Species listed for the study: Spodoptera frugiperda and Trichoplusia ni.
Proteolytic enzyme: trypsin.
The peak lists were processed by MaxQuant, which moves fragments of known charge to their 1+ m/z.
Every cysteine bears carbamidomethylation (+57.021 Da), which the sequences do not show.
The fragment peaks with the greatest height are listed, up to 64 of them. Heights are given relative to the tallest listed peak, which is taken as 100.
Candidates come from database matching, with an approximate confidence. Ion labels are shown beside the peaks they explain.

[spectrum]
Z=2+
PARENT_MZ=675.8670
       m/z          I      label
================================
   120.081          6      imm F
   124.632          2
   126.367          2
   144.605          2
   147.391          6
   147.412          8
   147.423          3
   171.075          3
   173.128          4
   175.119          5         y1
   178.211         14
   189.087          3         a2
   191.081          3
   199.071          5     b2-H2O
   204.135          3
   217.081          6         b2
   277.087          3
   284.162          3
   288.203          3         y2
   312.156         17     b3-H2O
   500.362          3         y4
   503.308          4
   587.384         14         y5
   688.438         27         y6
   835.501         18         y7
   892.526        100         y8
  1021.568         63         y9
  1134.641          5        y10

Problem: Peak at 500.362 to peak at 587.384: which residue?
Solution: Spacing 87.022 -> serine (S), residue mass 87.032.

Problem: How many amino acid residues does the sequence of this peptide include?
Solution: Length: 12 residues.

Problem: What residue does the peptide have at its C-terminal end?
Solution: It is arginine (R).

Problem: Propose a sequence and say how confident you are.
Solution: ESIEGFTSIVLR 0.99

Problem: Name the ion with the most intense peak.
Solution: Assignment for m/z 892.526: y8, i.e. the last 8 residues (GFTSIVLR), charge 1+.

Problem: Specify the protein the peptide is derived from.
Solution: Eukaryotic translation elongation factor 1 epsilon-1 (LOC113495134, A0A7E5VMJ9, Trichoplusia ni), residues 38 to 49.